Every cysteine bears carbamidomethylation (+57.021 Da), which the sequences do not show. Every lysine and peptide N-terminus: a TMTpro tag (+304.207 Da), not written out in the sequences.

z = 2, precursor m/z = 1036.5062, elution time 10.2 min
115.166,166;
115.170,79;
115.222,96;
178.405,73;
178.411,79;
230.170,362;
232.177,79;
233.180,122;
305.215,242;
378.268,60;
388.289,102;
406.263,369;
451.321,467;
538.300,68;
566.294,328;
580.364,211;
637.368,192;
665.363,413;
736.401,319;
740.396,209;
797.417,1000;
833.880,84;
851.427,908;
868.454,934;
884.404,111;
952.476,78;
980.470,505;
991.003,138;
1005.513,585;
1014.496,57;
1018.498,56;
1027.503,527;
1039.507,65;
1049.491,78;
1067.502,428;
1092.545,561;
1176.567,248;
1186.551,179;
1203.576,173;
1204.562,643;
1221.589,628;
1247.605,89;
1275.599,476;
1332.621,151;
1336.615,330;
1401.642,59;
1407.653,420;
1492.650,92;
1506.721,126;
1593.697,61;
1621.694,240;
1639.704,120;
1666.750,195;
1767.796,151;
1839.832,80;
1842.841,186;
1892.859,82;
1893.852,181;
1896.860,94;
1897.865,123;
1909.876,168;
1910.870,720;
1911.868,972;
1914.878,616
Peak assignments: 451.321 (y1+), 580.364 (y2+), 740.396 (y3+), 797.417 (y4+), 868.454 (y5+), 1005.513 (y6+), 1092.545 (y7+), 1221.589 (y8+), 1336.615 (y9+), 1407.653 (y10+), 1506.721 (y11+), 1666.750 (y12+), 833.880 (y12++), 406.263 (b1+), 566.294 (b2+), 665.363 (b3+), 736.401 (b4+), 851.427 (b5+), 980.470 (b6+), 1067.502 (b7+), 1204.562 (b8+), 1275.599 (b9+), 1332.621 (b10+), 1492.650 (b11+), 1621.694 (b12+), 1203.576 (y8-H2O+), 1049.491 (b7-H2O+), 1186.551 (b8-H2O+), 378.268 (a1+), 538.300 (a2+), 637.368 (a3+), 952.476 (a6+), 1039.507 (a7+), 1176.567 (a8+), 1247.605 (a9+), 1593.697 (a12+), 1027.503 (prec-H2O++), 305.215 (intact tag)
Top candidate: TCVADESHAGCEK
Reliability: 99%
Theoretical neutral mass: 2070.9960 Da
Error: +0.9 ppm
Cleavages seen: 12 of 12
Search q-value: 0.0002
Protein's organism: Bos taurus
Neutral mass: 2070.998 Da
Residues whose order the peaks leave open: none

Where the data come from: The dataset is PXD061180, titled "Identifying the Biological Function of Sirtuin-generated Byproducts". Sample organism: Homo sapiens. Sample details: strain: HCT116; material: cell lysate; extract: soluble fraction after 48-58 °C heat gradient; multiplexed treatments: water control, O-acetyl-ADP-ribose, ADP-ribose, nicotinamide, NAD, AMP (1 mM each). Digested with trypsin. Fragmentation by HCD; spectra measured on Orbitrap Fusion Lumos.